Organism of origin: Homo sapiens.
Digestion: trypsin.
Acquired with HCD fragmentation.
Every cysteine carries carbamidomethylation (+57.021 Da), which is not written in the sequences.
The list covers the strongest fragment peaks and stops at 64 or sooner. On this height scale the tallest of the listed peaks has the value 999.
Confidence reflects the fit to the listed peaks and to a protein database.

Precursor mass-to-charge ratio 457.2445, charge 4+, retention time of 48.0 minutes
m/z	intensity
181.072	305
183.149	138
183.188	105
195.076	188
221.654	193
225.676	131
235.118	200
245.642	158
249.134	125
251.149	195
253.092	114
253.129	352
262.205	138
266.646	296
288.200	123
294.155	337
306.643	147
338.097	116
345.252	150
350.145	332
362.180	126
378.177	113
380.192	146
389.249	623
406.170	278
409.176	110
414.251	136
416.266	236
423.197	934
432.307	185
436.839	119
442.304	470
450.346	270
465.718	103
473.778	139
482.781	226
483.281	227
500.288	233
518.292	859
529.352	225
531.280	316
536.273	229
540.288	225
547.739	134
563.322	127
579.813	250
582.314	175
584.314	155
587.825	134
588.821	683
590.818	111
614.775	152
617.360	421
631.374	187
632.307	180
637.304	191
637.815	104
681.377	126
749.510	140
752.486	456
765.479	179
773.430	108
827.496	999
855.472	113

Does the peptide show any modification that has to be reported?
Yes, the peptide is modified: carbamylation on the N-terminus.

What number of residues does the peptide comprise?
Number of residues: 15.

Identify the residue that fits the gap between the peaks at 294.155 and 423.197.
The separation is 129.042, consistent with glutamate (E) at residue mass 129.043.

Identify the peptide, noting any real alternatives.
* (+43.01)-HLEINPDHPIVETLR [confident, 99%]

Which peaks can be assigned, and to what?
y2 at 288.20 | y3 at 389.25 | y4 at 518.29 | y5 at 617.36 | y7 at 827.50 | y7++ at 414.25 | y8++ at 482.78 | y9++ at 540.29 | y10++ at 588.82 | b1 at 181.07 | b2 at 294.16 | b3 at 423.20 | y8-H2O++ at 473.78 | y10-H2O++ at 579.81 | b5-H2O at 632.31 | int HP at 235.12 | int DH at 253.09 | int PDH at 350.15 | y8++ isotope at 483.28

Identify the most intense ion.
Peak at m/z 827.496, assigned y7: the last 7 residues (PIVETLR), charge 1+.

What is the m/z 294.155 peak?
The peak at m/z 294.155 is the ion b2, which here means the first 2 residues (HL), charge 1+.

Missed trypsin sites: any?
No.